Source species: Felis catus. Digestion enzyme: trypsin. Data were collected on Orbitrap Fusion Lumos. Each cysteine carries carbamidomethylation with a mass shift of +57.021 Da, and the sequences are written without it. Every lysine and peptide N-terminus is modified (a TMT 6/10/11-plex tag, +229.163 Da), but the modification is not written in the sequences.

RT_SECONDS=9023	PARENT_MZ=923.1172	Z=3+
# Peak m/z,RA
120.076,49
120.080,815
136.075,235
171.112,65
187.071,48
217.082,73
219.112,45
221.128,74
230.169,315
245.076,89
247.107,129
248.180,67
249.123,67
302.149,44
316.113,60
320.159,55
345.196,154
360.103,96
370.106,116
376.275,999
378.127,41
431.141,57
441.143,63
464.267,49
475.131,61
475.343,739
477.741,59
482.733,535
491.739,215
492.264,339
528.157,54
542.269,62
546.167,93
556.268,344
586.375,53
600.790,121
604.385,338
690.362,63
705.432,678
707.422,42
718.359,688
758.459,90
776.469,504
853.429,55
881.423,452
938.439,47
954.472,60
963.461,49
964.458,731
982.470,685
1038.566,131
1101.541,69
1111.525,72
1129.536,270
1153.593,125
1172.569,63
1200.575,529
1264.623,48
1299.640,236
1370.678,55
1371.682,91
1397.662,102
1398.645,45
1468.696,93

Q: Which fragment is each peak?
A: 376.28: y1+, 475.34: y2+, 604.39: y3+, 705.43: y4+, 776.47: y5+, 1038.57: y7+, 1153.59: y8+, 1397.66: y10+, 1468.70: y11+, 345.20: b1+, 492.26: b2+, 718.36: b4+, 881.42: b5+, 982.47: b6+, 1129.54: b7+, 1200.58: b8+, 1299.64: b9+, 1370.68: b10+, 586.38: y3-H2O+, 758.46: y5-H2O+, 1264.62: y9-H2O+, 964.46: b6-H2O+, 1111.53: b7-H2O+, 464.27: a2+, 690.36: a4+, 853.43: a5+, 954.47: a6+, 1101.54: a7+, 171.11: int(AV), 187.07: int(AD), 217.08: int(DE-CO), 219.11: int(FA), 221.13: int(TF-CO), 245.08: int(DE), 249.12: int(TF), 302.15: int(TFA-H2O), 316.11: int(ADE), 320.16: int(TFA), 360.10: int(DED), 378.13: int(DDF), 431.14: int(ADED), 475.13: int(DEDD), 120.08: Imm-F, 136.08: Imm-Y, 230.17: intact tag, 1371.68: b10+ M+1

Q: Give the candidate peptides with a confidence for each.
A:
  DFPEYTFAVADEDDFATEVK [0.99]

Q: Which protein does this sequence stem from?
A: Protein disulfide-isomerase (PDIA4, A0ABI8A4T8), residues 594 to 613.

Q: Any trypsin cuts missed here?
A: Missed cleavages: none.

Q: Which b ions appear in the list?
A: b1, b2, b4, b5, b6, b7, b8, b9 and b10.

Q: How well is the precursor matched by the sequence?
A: The calculated m/z is 923.1179, so the error is -0.7 ppm.